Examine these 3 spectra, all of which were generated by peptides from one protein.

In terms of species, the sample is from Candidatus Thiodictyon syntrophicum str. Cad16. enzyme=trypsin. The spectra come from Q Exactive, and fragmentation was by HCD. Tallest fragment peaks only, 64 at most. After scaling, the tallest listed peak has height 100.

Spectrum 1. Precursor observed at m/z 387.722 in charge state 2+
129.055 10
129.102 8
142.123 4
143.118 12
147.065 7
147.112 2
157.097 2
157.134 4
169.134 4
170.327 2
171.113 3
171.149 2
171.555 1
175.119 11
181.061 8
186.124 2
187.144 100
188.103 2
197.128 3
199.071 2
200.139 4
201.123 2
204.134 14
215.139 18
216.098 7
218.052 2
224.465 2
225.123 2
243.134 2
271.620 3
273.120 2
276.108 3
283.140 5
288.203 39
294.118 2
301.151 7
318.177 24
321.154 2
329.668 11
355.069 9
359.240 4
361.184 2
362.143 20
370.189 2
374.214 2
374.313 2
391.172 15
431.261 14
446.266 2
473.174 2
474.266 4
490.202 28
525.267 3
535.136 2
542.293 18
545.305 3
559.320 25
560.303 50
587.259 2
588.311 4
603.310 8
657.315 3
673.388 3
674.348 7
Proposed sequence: TIEINGK
Reliability: very high
Peak annotations: 187.144 a2, 560.303 y5, 318.177 y3, 542.293 y5-H2O, 215.139 b2, 204.134 y2, 431.261 y4, 129.102 y1-H2O, 301.151 y3-NH3, 673.388 y6, 197.128 b2-H2O, 186.124 y2-H2O, 225.123 internal-IE-H2O, 147.112 y1, 243.134 internal-IE

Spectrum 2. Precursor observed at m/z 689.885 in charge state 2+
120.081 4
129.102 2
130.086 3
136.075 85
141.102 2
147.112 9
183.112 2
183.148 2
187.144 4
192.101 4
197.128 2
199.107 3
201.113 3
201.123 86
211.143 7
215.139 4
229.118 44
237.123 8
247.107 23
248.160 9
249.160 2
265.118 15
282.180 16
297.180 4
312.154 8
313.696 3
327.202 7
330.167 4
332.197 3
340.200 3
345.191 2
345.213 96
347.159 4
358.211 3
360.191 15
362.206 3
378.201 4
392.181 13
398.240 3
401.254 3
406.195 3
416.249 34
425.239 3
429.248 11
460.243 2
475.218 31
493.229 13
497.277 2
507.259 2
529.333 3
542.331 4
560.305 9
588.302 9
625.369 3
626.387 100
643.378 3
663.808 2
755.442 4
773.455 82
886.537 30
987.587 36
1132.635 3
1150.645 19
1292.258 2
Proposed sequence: DLYTLFPLAPTK
Reliability: very high
Peak annotations: 626.387 y6, 345.213 y3, 201.123 a2, 136.075 imm(Y), 773.455 y7, 229.118 b2, 987.587 y9, 416.249 y4, 475.218 b4-H2O, 886.537 y8, 247.107 internal-YT-H2O, 1150.645 y10, 282.180 internal-PLA, 360.191 internal-LYT-H2O, 265.118 internal-YT, 392.181 b3, 493.229 b4, 429.248 internal-FPLA, 248.160 y2, 147.112 y1, 588.302 b5-H2O, 237.123 internal-YT-CO, 327.202 y3-H2O, 211.143 internal-PL, 120.081 imm(F), 755.442 y7-H2O, 378.201 internal-LYT, 187.144 internal-TL-CO, 215.139 internal-TL, 313.696 y6++, 398.240 y4-H2O, 130.086 y1-NH3, 362.206 internal-TLF, 199.107 internal-PT, 529.333 y5, 1132.635 y10-H2O, 358.211 internal-LFP, 183.148 internal-PL-CO, 197.128 internal-TL-H2O, 129.102 y1-H2O

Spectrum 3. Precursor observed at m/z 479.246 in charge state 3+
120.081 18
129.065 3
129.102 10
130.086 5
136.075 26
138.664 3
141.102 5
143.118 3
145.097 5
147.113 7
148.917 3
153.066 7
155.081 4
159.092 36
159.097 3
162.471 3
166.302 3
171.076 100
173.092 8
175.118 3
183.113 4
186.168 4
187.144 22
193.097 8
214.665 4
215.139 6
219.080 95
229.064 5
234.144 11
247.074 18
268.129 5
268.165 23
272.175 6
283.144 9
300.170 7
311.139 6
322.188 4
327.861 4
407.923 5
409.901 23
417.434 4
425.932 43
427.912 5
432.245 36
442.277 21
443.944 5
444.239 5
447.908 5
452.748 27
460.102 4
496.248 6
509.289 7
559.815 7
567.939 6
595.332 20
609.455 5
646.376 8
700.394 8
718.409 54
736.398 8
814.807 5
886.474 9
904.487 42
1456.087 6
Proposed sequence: DMATLWGTKPTSK
Reliability: very high
Peak annotations: 219.080 a2, 718.409 y7, 904.487 y8, 432.245 y4, 159.092 imm(W), 452.748 y8++, 187.144 internal-TL-CO, 595.332 y11++, 247.074 b2, 234.144 y2, 129.102 y1-H2O, 886.474 y8-H2O, 173.092 internal-AT, 700.394 y7-H2O, 559.815 y10++, 509.289 y9++, 300.170 internal-LW, 147.113 y1, 215.139 internal-TL, 272.175 internal-LW-CO, 130.086 y1-NH3, 229.064 b2-H2O, 444.239 y8-NH3++, 145.097 internal-AT-CO, 155.081 internal-AT-H2O, 159.097 y3-H2O++

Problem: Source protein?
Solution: Sulfurtransferase (THSYN_22565, A0A2K8UD37).

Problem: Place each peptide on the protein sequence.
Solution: TIEINGK (2-8), DMATLWGTKPTSK (71-83), DLYTLFPLAPTK (84-95).

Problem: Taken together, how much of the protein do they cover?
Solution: Covered residues: 32/112 (29%).